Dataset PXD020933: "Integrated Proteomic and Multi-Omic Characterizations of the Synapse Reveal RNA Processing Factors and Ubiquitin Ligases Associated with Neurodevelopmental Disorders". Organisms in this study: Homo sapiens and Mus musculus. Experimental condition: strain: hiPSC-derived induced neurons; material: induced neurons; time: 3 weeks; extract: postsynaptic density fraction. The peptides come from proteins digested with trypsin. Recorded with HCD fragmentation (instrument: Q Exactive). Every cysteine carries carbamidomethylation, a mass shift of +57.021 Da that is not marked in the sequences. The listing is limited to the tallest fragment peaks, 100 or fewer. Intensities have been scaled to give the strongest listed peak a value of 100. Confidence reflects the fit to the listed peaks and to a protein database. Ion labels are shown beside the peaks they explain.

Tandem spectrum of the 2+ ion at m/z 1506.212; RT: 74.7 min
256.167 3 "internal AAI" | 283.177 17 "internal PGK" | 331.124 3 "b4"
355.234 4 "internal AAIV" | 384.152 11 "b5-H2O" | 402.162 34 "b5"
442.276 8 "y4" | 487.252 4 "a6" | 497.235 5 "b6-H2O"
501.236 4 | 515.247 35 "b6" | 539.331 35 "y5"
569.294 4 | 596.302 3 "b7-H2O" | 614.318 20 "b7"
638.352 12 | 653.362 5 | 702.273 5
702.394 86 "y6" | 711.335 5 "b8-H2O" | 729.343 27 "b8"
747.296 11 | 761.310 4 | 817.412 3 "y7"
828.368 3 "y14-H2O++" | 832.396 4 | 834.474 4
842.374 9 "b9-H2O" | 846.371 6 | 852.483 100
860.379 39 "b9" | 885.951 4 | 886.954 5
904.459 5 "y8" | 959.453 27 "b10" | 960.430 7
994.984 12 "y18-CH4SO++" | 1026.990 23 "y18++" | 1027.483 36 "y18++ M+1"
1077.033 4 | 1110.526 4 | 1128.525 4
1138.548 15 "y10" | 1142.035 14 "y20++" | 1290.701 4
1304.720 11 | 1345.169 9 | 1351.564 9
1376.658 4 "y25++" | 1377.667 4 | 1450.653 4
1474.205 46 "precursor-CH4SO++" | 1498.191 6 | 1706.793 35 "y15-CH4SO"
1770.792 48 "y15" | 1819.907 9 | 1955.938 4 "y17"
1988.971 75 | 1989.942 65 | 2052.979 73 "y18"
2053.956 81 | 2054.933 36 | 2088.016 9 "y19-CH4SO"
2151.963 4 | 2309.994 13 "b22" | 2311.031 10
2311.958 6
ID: SGDAAIVDMVPGKPM(ox)CVESFSDYPPLGR
P(correct): 0.99
Could also be: none
PTMs: oxidation on M15
Monoisotopic mass: 3010.3875 Da
Intensity explained: 58%
Backbone bonds with an ion: 16 of 27
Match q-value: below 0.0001
Residues the ladder does not order: S1-D3, G12-K13, P14-E18, S19-F20, P25-R28